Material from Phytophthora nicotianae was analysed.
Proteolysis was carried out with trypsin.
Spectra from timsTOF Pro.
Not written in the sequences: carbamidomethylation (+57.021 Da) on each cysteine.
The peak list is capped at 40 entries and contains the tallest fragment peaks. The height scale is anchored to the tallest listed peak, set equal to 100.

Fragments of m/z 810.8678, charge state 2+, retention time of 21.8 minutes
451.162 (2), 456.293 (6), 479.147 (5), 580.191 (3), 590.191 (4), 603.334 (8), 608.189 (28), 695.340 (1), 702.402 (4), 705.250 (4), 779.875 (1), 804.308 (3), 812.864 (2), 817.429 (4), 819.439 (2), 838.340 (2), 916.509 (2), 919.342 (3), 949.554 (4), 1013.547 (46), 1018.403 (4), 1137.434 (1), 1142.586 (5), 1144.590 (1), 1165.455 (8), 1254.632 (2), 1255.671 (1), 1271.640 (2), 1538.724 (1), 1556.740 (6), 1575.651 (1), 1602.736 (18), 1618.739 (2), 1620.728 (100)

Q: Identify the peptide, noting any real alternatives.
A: M[Oxidation]SDEEPVDVM[Oxidation]PAIR (very strong, 99%)

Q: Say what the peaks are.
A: y4 (456.293), b4 (479.147), b5-H2O (590.191), y5 (603.334), b5 (608.189), y6 (702.402), b6 (705.250), b7 (804.308), y7 (817.429), y8 (916.509), b8 (919.342), y9-CH4SO (949.554), y9 (1013.547), b9 (1018.403), y10 (1142.586), b10 (1165.455), y11-NH3 (1254.632), y11 (1271.640), prec (1620.728)

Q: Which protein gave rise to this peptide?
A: Cytochrome b-c1 complex subunit 6 (AM587_10015410, A0A0W8CPK4), residues 1 to 14 (shared; other genes: 1).